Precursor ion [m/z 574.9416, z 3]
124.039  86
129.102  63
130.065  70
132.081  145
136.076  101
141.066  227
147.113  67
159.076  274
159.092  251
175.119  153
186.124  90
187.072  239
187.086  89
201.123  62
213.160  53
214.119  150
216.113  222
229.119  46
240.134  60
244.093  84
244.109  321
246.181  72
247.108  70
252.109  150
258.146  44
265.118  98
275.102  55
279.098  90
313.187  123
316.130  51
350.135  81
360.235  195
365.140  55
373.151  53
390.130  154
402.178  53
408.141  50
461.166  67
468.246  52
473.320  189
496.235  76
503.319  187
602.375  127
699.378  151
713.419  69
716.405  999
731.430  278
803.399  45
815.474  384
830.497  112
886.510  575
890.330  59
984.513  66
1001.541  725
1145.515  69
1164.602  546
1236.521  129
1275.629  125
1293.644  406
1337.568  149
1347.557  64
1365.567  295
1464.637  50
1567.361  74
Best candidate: GEGWEYDAVNEIGKR
Match confidence: confident
Molecular formula: C75H111N21O26; Precursor error: +1.2 ppm; Share of listed intensity explained: 66%; Backbone bonds with an ion: 11 of 14; Measured neutral mass: 1721.803 Da
Peak assignments: y1+ (175.119); y3+ (360.235); y4+ (473.320); y6+ (716.405); y7+ (815.474); y8+ (886.510); y9+ (1001.541); y10+ (1164.602); y11+ (1293.644); b2+ (187.072); b3+ (244.093); y6-NH3+ (699.378); y9-NH3+ (984.513); y11-H2O+ (1275.629); b8-H2O+ (890.330); a2+ (159.076); GK internal (186.124); VN internal (214.119); GW-CO internal (216.113); GW internal (244.109); YD internal (279.098); WE internal (316.130); YDA internal (350.135); EGW internal (373.151); EYD-H2O internal (390.130); EYD internal (408.141); immonium Y (136.076); immonium W (159.092)
Probably mixed in: HNMILGHESC(cam)GEVVEVGSLVK, 4+, precursor 574.29. Ions: y1+ (147.113); y2+ (246.181); b2+ (252.109); b4+ (496.235); y5+ (503.319); y7+ (731.430); b7+ (803.399); y8+ (830.497); b11+ (1236.521); b12+ (1365.567); b13+ (1464.637)

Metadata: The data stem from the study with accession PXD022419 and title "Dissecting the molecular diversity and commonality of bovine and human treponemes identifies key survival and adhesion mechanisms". Experimental condition: organism: Treponema phagedenis; material: cell pellet. Cleavage enzyme: trypsin. Spectra were acquired on Q Exactive.